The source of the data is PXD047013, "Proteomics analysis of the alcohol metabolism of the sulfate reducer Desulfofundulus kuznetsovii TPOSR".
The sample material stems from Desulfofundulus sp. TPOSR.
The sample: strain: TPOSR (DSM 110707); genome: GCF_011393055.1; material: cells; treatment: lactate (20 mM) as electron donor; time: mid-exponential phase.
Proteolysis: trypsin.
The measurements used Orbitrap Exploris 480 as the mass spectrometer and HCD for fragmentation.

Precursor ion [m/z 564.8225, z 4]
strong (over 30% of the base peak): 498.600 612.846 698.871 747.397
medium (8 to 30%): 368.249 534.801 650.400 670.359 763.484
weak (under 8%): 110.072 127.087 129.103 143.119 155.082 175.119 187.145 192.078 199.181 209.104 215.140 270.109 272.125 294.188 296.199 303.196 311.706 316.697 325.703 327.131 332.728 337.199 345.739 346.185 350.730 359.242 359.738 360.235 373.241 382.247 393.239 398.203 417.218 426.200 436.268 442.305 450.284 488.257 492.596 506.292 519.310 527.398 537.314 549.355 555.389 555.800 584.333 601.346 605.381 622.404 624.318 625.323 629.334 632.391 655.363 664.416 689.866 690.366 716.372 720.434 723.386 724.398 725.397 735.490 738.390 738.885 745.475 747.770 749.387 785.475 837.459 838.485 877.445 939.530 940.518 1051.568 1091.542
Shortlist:
1. AHKVTLIPGDGVGPEIAQAARR (very high)
Mods: none
Elemental formula: C98H166N32O29
Precursor error: +4.9 ppm
Matched intensity: 78%
Cleavages seen: 14 of 21
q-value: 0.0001
Observed mass: 2255.261 Da
Order not shown by the fragments: A1-H2, P14-E15, I16-R21
Assignments: 110.07 = Imm-H | 127.09 = internal PG-CO | 155.08 = internal PG | 175.12 = y_1 | 187.15 = internal TL-CO | 209.10 = b_2 | 215.14 = internal TL | 270.11 = internal PGD | 272.13 = internal DGV | 316.70 = b_6-H2O++ | 325.70 = b_6++ | 327.13 = internal PGDG | 337.20 = b_3 | 373.24 = b_7-H2O++ | 382.25 = b_7++ | 393.24 = y_7++ | 426.20 = internal PGDGV | 436.27 = b_4 | 442.31 = internal KVTL | 498.60 = y_15+++ | 506.29 = y_9++ | 519.31 = b_5-H2O | 534.80 = y_10++ | 537.31 = b_5 | 584.33 = y_11++ | 612.85 = y_12++ | 622.40 = a_6 | 632.39 = b_6-H2O | 650.40 = b_6 | 655.36 = y_6-NH3 | 670.36 = y_13++ | 689.87 = y_14-H2O++ | 690.37 = y_14-H2O++ 13C | 698.87 = y_14++ | 735.49 = a_7 | 738.39 = y_15-H2O++ | 738.89 = y_15-NH3++ | 745.48 = b_7-H2O | 747.40 = y_15++ | 763.48 = b_7 | 785.48 = y_7 | 1051.57 = y_10-NH3